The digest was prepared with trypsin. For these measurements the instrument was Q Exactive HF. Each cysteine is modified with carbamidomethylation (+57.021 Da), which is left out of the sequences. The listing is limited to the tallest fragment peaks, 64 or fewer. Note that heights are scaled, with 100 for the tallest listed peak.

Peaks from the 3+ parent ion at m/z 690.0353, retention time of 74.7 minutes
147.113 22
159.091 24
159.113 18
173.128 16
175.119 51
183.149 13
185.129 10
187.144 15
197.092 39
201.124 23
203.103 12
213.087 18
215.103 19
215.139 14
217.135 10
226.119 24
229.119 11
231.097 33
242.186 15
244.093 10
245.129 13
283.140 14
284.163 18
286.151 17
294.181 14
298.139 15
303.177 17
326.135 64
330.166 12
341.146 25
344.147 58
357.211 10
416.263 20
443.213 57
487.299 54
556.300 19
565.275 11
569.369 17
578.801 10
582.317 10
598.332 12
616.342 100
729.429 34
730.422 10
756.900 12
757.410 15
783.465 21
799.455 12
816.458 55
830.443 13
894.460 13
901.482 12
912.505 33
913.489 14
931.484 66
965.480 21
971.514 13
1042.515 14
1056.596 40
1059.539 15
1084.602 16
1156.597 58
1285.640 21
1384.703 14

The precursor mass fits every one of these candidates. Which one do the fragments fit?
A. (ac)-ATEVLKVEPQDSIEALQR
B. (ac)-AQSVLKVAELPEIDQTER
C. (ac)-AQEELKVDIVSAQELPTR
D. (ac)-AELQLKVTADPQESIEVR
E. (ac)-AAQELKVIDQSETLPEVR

Candidate A. b and y ions matched: 20 for A, 1 for B, 2 for C, 3 for D and 2 for E.

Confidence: 99%
Peak identities:
175.119	y1
303.177	y2
416.263	y3
487.299	y4
616.342	y5
729.429	y6
816.458	y7
931.484	y8
1059.539	y9
1156.597	y10
578.801	y10 2+
1285.640	y11
1384.703	y12
756.900	y13 2+
215.103	b2
344.147	b3
443.213	b4
556.300	b5
783.465	b7
912.505	b8
286.151	y2-NH3
598.332	y5-H2O
913.489	y8-H2O
1042.515	y9-NH3
197.092	b2-H2O
326.135	b3-H2O
173.128	internal SI-CO
185.129	internal AL
201.124	internal SI
203.103	internal TE-CO
213.087	internal TE-H2O
226.119	internal PQ
229.119	internal EV
231.097	internal TE
242.186	internal LK
244.093	internal QD
330.166	internal TEV
341.146	internal PQD
357.211	internal KVE